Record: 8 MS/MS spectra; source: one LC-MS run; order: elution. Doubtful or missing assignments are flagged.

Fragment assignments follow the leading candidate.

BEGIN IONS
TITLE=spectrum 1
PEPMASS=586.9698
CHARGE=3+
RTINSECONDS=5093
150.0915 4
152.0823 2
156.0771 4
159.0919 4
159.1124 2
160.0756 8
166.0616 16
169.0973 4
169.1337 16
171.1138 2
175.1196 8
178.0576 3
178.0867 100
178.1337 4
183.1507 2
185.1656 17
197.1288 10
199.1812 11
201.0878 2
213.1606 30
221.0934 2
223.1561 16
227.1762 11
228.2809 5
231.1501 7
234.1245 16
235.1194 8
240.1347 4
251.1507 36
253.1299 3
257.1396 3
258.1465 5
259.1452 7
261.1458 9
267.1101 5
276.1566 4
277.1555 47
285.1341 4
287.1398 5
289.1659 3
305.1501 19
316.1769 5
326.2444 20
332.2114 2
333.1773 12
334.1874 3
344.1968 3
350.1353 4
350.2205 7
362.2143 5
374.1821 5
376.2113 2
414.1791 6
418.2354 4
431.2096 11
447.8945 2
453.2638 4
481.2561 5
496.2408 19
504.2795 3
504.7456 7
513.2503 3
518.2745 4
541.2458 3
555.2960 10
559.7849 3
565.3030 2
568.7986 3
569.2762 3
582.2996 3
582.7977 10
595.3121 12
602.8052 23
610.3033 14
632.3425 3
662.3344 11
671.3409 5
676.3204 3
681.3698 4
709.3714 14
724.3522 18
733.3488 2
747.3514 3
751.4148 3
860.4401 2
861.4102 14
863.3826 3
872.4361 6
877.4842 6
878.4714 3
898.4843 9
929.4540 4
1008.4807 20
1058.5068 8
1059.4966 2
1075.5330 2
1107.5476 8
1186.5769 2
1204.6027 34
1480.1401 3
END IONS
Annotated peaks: 276.1566 is y_2 +EK, 333.1773 is y_3 +G, 496.2408 is y_4 +Y, 595.3121 is y_5 +V, 724.3522 is y_6 +E, 861.4102 is y_7 +H, 431.2096 is y_7++, 1008.4807 is y_8 +F, 504.7456 is y_8++, 1107.5476 is y_9 +V, 1204.6027 is y_10 +P, 602.8052 is y_10++, 671.3409 is y_11++ +H, 447.8945 is y_11+++, 305.1501 is b_2 +[Acetyl]-YV, 418.2354 is b_3 +L, 555.2960 is b_4 +H, 751.4148 is b_6 +PV, 376.2113 is b_6++, 898.4843 is b_7 +F, 518.2745 is b_8++ +H, 582.7977 is b_9++ +E, 258.1465 is y_2-H2O, 662.3344 is y_11-H2O++, 287.1398 is b_2-H2O, 178.0867 is a_1, 277.1555 is a_2, 169.1337 is int. PV-CO, 185.1656 is int. VL-CO, 197.1288 is int. PV, 213.1606 is int. VL, 221.0934 is int. YG, 223.1561 is int. LH-CO, 235.1194 is int. HP, 251.1507 is int. LH, 257.1396 is int. FH-CO, 267.1101 is int. HE, 285.1341 is int. FH, 334.1874 is int. HPV, 344.1968 is int. PVF, 350.1353 is int. YGE, 350.2205 is int. VLH, 414.1791 is int. FHE, 481.2561 is int. HPVF, 513.2503 is int. VFHE, 610.3033 is int. PVFHE, 709.3714 is int. PVFHEV
Best match: [Acetyl]-YVLHPVFHEVYGEK - likely

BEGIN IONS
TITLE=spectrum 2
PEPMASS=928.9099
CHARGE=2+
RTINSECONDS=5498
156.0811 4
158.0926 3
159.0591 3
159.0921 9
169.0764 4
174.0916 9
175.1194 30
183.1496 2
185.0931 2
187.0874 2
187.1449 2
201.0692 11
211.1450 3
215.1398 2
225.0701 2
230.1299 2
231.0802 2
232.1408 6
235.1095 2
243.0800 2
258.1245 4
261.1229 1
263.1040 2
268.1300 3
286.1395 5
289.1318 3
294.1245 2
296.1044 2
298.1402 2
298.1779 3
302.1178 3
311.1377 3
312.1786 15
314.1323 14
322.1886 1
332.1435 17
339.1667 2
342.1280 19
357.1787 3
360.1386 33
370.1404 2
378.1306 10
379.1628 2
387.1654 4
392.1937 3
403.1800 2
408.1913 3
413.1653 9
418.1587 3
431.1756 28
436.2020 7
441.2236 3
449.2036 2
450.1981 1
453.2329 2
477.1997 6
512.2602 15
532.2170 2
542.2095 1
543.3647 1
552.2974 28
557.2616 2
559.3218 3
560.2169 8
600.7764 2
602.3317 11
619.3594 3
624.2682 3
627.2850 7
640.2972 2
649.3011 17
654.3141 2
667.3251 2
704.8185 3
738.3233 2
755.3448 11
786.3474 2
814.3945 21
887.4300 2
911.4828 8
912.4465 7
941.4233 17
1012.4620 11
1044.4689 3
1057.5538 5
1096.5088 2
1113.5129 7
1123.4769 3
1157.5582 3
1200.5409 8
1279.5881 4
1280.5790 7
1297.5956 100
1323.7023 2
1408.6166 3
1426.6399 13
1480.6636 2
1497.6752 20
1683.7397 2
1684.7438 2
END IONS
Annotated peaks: 175.1194 is y_1 +R, 312.1786 is y_2 +H, 441.2236 is y_3 +E, 512.2602 is y_4 +A, 627.2850 is y_5 +D, 755.3448 is y_6 +Q, 941.4233 is y_7 +W, 1012.4620 is y_8 +A, 1113.5129 is y_9 +T, 557.2616 is y_9++, 1200.5409 is y_10 +S, 600.7764 is y_10++, 1297.5956 is y_11 +P, 649.3011 is y_11++, 1426.6399 is y_12 +E, 1497.6752 is y_13 +A, 360.1386 is b_2 +[Delta:H(2)C(2)]-M[Oxidation]W, 431.1756 is b_3 +A, 560.2169 is b_4 +E, 158.0926 is y_1-NH3, 738.3233 is y_6-NH3, 1279.5881 is y_11-H2O, 1280.5790 is y_11-NH3, 640.2972 is y_11-H2O++, 1408.6166 is y_12-H2O, 704.8185 is y_12-H2O++, 342.1280 is b_2-H2O, 413.1653 is b_3-H2O, 542.2095 is b_4-H2O, 332.1435 is a_2, 403.1800 is a_3, 185.0931 is int. PS, 230.1299 is int. WA-CO, 258.1245 is int. WA, 268.1300 is int. PST-H2O, 286.1395 is int. PST, 298.1402 is int. AEP, 357.1787 is int. PSTA, 387.1654 is int. WAE, 159.0921 is W immonium
Best match: [Delta:H(2)C(2)]-M[Oxidation]WAEPSTAWQDAEHR - likely or [Delta:H(2)C(2)]-MW[Oxidation]AEPSTAWQDAEHR - unlikely
The site of the modification is ambiguous.

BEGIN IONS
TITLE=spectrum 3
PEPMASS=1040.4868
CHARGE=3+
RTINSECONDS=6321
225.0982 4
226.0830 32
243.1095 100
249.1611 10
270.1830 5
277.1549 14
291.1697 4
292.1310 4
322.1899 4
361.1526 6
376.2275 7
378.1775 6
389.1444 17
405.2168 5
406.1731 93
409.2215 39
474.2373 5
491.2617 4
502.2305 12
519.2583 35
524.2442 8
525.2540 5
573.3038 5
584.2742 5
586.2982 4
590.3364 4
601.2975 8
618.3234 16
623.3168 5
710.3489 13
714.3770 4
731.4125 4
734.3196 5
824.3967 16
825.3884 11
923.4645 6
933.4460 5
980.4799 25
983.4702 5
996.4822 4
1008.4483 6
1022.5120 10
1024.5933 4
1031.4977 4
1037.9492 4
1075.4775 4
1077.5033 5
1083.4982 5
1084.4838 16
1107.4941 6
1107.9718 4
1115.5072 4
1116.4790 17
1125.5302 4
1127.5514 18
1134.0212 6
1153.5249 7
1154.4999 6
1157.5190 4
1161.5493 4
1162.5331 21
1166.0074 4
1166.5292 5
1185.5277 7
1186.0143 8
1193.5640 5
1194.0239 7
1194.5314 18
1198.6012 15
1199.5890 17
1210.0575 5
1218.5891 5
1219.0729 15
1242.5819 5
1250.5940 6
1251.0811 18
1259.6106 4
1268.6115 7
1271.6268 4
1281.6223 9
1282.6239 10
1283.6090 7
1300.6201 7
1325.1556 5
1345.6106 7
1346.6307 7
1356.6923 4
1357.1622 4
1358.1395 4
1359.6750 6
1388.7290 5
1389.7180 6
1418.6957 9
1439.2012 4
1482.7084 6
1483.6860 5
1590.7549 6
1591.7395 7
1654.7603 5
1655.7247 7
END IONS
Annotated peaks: 322.1899 is y_2 +FR, 409.2215 is y_3 +S, 524.2442 is y_4 +D, 623.3168 is y_5 +V, 710.3489 is y_6 +S, 824.3967 is y_7 +N, 923.4645 is y_8 +V, 980.4799 is y_9 +G, 1127.5514 is y_10 +F, 1198.6012 is y_11 +A, 1037.9492 is y_18++, 1166.5292 is y_21++ +VGT, 243.1095 is b_2 +NQ, 406.1731 is b_3 +Y, 519.2583 is b_4 +L, 618.3234 is b_5 +V, 731.4125 is b_6 +L, 1107.9718 is y_20-H2O++, 1157.5190 is y_21-H2O++, 1186.0143 is y_22-H2O++, 1242.5819 is y_23-H2O++, 225.0982 is b_2-H2O, 226.0830 is b_2-NH3, 389.1444 is b_3-NH3, 502.2305 is b_4-NH3, 601.2975 is b_5-NH3, 714.3770 is b_6-NH3, 378.1775 is a_3, 491.2617 is a_4, 590.3364 is a_5, 249.1611 is int. YL-CO, 270.1830 is int. VLG, 277.1549 is int. YL, 292.1310 is int. QY, 376.2275 is int. YLV, 405.2168 is int. QYL
Best match: NQYLVLGVGTNWNGDHMAFGVNSVDSFR with a sodium ion in place of a proton (+21.982 Da) (unlocalised) - probable

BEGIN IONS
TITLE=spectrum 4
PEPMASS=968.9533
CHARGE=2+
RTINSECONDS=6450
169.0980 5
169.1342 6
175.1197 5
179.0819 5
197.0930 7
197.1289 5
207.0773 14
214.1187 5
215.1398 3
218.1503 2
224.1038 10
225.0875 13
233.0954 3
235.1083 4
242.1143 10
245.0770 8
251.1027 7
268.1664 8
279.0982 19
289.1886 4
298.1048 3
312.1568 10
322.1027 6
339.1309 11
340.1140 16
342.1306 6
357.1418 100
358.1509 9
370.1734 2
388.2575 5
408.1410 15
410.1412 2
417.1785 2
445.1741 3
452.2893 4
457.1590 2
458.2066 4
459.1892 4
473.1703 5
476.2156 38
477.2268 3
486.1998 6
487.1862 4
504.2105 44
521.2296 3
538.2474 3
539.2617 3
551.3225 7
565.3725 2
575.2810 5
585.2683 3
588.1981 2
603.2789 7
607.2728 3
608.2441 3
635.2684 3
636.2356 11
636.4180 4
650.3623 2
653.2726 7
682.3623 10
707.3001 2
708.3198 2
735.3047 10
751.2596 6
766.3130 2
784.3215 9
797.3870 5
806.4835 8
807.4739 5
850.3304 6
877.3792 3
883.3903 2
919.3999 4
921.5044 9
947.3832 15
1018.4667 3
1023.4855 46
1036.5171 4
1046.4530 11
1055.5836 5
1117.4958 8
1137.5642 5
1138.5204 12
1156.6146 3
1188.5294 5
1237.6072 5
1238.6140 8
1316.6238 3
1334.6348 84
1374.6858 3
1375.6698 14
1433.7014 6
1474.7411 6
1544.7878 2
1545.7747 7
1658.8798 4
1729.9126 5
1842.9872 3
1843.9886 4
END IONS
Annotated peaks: 218.1503 is y_2 +AK, 289.1886 is y_3 +A, 388.2575 is y_4 +V, 551.3225 is y_5 +Y, 682.3623 is y_6 +M, 797.3870 is y_7 +D, 1023.4855 is y_9 +PE, 1138.5204 is y_10 +D, 1334.6348 is y_12 +PV, 1433.7014 is y_13 +V, 242.1143 is b_2 +[Acetyl]-QA, 357.1418 is b_3 +D, 504.2105 is b_4 +F, 603.2789 is b_5 +V, 1316.6238 is y_12-H2O, 224.1038 is b_2-H2O, 225.0875 is b_2-NH3, 339.1309 is b_3-H2O, 340.1140 is b_3-NH3, 486.1998 is b_4-H2O, 487.1862 is b_4-NH3, 585.2683 is b_5-H2O, 214.1187 is a_2, 476.2156 is a_4, 575.2810 is a_5, 169.1342 is int. VP-CO, 197.1289 is int. VP, 245.0770 is int. ED, 312.1568 is int. PVD, 342.1306 is int. DPE, 410.1412 is int. DMY, 457.1590 is int. DPED, 473.1703 is int. PEDM, 636.2356 is int. PEDMY, 735.3047 is int. PEDMYV
Best match: [Acetyl]-QADFVPVDPEDMYVAAK - likely

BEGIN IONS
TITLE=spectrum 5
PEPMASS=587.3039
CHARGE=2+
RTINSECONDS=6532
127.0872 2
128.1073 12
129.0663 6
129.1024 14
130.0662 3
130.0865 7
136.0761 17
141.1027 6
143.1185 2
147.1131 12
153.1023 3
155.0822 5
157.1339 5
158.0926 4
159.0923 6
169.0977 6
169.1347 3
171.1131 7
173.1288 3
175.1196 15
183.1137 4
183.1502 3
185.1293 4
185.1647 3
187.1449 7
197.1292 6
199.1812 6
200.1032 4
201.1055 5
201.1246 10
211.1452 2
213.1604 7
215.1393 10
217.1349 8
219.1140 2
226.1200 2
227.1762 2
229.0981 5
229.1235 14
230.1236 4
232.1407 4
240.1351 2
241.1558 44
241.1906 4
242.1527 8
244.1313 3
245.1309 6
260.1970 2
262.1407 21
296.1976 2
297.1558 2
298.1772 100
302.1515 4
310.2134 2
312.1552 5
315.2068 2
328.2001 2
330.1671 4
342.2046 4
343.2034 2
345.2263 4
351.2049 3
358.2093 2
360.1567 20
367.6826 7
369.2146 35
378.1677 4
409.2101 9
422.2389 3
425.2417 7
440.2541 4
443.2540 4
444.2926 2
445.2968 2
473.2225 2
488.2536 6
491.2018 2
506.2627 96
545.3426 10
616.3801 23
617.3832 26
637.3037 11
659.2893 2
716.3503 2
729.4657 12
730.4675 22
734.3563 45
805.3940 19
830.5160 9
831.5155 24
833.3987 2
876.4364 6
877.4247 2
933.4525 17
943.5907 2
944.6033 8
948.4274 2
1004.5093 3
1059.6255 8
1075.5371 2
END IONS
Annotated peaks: 147.1131 is y_1 +K, 262.1407 is y_2 +D, 409.2101 is y_3 +F, 506.2627 is y_4 +P, 637.3037 is y_5 +M, 734.3563 is y_6 +P, 367.6826 is y_6++, 805.3940 is y_7 +A, 876.4364 is y_8 +A, 933.4525 is y_9 +G, 241.1558 is b_2 +[Formyl]-VL, 298.1772 is b_3 +G, 369.2146 is b_4 +A, 440.2541 is b_5 +A, 129.1024 is y_1-H2O, 130.0865 is y_1-NH3, 244.1313 is y_2-H2O, 488.2536 is y_4-H2O, 716.3503 is y_6-H2O, 351.2049 is b_4-H2O, 422.2389 is b_5-H2O, 213.1604 is a_2, 129.0663 is int. GA, 141.1027 is int. AP-CO, 143.1185 is int. LG-CO, 169.0977 is int. AP, 171.1131 is int. LG, 200.1032 is int. GAA, 217.1349 is int. PF-CO, 240.1351 is int. AAP, 242.1527 is int. LGA, 245.1309 is int. PF, 297.1558 is int. GAAP, 360.1567 is int. PFD, 473.2225 is int. PMPF
Best match: [Formyl]-VLGAAPMPFDK - probable
Elemental formula: C54H84N12O15S
Calculated mass: 1172.5900 Da
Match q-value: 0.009
Residues whose order the peaks leave open: V1-L2

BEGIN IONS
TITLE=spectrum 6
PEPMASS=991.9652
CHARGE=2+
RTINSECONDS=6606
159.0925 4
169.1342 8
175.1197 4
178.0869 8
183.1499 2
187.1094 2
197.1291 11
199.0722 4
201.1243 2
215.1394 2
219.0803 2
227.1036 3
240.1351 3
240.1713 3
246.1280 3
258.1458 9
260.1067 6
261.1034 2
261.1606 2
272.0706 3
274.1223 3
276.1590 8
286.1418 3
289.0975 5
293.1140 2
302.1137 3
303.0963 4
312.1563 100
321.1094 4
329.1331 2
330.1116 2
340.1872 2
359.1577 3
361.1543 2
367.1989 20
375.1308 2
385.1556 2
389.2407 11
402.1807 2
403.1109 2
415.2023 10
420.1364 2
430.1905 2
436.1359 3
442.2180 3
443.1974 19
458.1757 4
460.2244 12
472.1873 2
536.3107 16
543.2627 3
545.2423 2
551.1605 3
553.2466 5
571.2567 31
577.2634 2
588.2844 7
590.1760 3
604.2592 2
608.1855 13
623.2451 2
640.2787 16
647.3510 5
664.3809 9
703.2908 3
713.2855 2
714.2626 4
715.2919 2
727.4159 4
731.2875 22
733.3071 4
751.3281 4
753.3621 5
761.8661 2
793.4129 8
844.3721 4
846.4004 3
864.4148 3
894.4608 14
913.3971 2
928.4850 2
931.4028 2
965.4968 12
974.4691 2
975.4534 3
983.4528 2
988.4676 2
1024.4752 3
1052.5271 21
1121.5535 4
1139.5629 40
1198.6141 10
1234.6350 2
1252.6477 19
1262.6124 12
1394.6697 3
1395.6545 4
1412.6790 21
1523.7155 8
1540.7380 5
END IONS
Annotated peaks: 276.1590 is y_2 +EK, 389.2407 is y_3 +L, 536.3107 is y_4 +F, 793.4129 is y_6 +EQ, 894.4608 is y_7 +T, 965.4968 is y_8 +A, 1052.5271 is y_9 +S, 1139.5629 is y_10 +S, 1252.6477 is y_11 +L, 1412.6790 is y_12 +C[Carbamidomethyl], 1540.7380 is y_13 +Q, 197.1291 is b_2 +[Delta:H(2)C(2)]-LG, 312.1563 is b_3 +D, 443.1974 is b_4 +M, 571.2567 is b_5 +Q, 731.2875 is b_6 +C[Carbamidomethyl], 844.3721 is b_7 +L, 931.4028 is b_8 +S, 258.1458 is y_2-H2O, 1121.5535 is y_10-H2O, 1234.6350 is y_11-H2O, 1394.6697 is y_12-H2O, 1395.6545 is y_12-NH3, 1523.7155 is y_13-NH3, 761.8661 is y_13-H2O++, 553.2466 is b_5-H2O, 714.2626 is b_6-NH3, 913.3971 is b_8-H2O, 169.1342 is a_2, 415.2023 is a_4, 543.2627 is a_5, 703.2908 is a_6, 983.4528 is precursor-NH3++, 201.1243 is int. LS, 246.1280 is int. C[Carbamidomethyl]L-CO, 260.1067 is int. MQ, 261.1034 is int. QC[Carbamidomethyl]-CO, 261.1606 is int. FL, 274.1223 is int. C[Carbamidomethyl]L, 289.0975 is int. QC[Carbamidomethyl], 359.1577 is int. TEQ, 361.1543 is int. C[Carbamidomethyl]LS, 402.1807 is int. QC[Carbamidomethyl]L, 420.1364 is int. MQC[Carbamidomethyl]
Best match: [Delta:H(2)C(2)]-LGDMQC[Carbamidomethyl]LSSATEQFLEK - probable
Calculated mass: 1981.9125 Da
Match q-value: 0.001
Residues whose order the peaks leave open: L1-G2, E12-Q13, E16-K17

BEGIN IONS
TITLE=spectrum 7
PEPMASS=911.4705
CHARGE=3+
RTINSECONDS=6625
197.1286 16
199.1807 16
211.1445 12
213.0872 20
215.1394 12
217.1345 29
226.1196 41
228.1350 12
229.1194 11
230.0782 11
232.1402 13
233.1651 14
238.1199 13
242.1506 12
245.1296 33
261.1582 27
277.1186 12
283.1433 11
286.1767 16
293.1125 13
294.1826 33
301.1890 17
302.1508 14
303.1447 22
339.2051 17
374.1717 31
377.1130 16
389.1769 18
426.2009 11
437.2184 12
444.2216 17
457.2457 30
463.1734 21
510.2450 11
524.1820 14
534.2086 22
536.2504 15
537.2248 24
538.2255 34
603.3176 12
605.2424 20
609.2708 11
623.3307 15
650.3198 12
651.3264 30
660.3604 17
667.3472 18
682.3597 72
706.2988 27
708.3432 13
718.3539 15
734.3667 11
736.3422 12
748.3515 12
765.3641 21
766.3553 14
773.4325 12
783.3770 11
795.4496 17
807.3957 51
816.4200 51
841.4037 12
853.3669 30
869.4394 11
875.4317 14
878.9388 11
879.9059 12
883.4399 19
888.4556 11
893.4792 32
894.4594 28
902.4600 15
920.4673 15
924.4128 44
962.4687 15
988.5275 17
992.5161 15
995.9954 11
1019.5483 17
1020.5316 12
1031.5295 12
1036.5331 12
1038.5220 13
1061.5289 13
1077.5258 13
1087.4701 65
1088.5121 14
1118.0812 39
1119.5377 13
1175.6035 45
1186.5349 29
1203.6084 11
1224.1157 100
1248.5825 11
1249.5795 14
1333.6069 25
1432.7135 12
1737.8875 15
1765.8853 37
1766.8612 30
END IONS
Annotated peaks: no ion series assigned
Best match: no confident match

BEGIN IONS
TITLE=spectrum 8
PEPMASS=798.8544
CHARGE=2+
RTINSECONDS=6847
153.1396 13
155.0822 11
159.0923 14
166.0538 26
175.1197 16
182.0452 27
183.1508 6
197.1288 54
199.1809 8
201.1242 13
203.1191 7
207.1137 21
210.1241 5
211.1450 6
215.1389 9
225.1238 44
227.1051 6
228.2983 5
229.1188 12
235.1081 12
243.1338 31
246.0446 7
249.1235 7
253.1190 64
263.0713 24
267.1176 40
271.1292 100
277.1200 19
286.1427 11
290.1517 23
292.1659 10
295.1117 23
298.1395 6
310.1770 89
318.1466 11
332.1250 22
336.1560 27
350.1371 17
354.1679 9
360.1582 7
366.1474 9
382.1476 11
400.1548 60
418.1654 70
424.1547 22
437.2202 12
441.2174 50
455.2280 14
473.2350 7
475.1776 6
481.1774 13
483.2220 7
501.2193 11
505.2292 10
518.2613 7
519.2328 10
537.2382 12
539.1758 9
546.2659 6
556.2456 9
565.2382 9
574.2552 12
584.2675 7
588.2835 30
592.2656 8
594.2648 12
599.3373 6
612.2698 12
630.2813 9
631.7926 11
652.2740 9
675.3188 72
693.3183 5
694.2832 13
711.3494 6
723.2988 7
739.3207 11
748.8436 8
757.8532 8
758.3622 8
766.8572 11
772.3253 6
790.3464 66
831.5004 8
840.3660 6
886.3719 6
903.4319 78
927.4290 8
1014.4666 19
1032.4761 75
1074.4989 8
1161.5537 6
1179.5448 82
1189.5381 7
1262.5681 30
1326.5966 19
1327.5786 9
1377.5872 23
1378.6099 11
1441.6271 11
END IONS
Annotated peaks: 310.1770 is y_2 +YK, 441.2174 is y_3 +M, 588.2835 is y_4 +F, 675.3188 is y_5 +S, 790.3464 is y_6 +D, 903.4319 is y_7 +L, 1032.4761 is y_8 +E, 1179.5448 is y_9 +F, 271.1292 is b_2 +[Acetyl]-LD, 418.1654 is b_3 +M[Oxidation], 565.2382 is b_4 +F, 694.2832 is b_5 +E, 292.1659 is y_2-H2O, 1014.4666 is y_8-H2O, 253.1190 is b_2-H2O, 354.1679 is b_3-CH4SO, 400.1548 is b_3-H2O, 630.2813 is b_5-CH4SO, 243.1338 is a_2, 537.2382 is a_4, 766.8572 is precursor-CH4SO++, 201.1242 is int. LD-CO, 207.1137 is int. SF-CO, 229.1188 is int. LD, 235.1081 is int. SF, 249.1235 is int. FE-CO, 263.0713 is int. DM[Oxidation], 267.1176 is int. M[Oxidation]F-CO, 277.1200 is int. FE, 295.1117 is int. M[Oxidation]F, 332.1250 is int. DSF-H2O, 350.1371 is int. DSF, 366.1474 is int. SFM, 424.1547 is int. M[Oxidation]FE, 481.1774 is int. DSFM, 505.2292 is int. FELD
Best match: [Acetyl]-LDM[Oxidation]FELDSFMYK - probable
Elemental formula: C73H105N13O23S2
Calculated mass: 1595.6888 Da
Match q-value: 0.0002
Residues whose order the peaks leave open: L1-D2, Y11-K12

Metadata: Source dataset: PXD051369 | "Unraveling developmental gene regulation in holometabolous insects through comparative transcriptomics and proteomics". Organism of origin: Bombyx mori. Digestion enzyme: trypsin. Note that the data were acquired on Orbitrap Exploris 480 with HCD fragmentation.